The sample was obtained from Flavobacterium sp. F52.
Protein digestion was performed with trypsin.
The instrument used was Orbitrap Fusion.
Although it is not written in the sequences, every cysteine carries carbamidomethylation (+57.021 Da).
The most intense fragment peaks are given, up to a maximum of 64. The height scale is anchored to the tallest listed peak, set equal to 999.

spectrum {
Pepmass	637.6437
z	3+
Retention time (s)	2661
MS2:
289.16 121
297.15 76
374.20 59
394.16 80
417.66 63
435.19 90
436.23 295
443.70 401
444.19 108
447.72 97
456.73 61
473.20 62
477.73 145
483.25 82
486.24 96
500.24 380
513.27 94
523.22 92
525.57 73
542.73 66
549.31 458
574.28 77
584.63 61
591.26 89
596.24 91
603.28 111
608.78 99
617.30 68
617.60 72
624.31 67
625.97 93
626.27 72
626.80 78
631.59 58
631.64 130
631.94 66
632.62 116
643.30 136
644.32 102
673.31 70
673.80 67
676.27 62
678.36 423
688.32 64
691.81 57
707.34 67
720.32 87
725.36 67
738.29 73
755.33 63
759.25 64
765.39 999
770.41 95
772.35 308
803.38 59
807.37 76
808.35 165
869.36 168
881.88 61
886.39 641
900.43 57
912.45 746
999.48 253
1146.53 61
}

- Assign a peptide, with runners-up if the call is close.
  NDKDAVENIFSEIFNR
Assignment confidence: confident

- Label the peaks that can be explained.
  289.16 [y2], 374.20 [y6-H2O++], 435.19 [b8-NH3++], 436.23 [y3], 443.70 [b8++], 447.72 [y7-H2O++], 456.73 [y7++], 473.20 [b4], 500.24 [b9++], 513.27 [y8++], 549.31 [y4], 608.78 [b11-NH3++], 617.30 [b11++], 626.27 [b6-NH3], 631.64 [p-H2O+++], 643.30 [b6], 678.36 [y5], 765.39 [y6], 772.35 [b7], 803.38 [b14-NH3++], 869.36 [b8-NH3], 886.39 [b8], 912.45 [y7], 999.48 [b9], 1146.53 [b10]

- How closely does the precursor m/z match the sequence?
  Against the calculated m/z of 637.6463, the error is -4.0 ppm.

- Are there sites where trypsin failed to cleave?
  Total missed: 1 (after K3).

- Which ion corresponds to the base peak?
  The peak at m/z 765.39 comes from y6, that is, the last 6 residues (SEIFNR), charge 1+.

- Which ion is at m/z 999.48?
  The identity of the m/z 999.48 peak is b9: the first 9 residues (NDKDAVENI), charge 1+.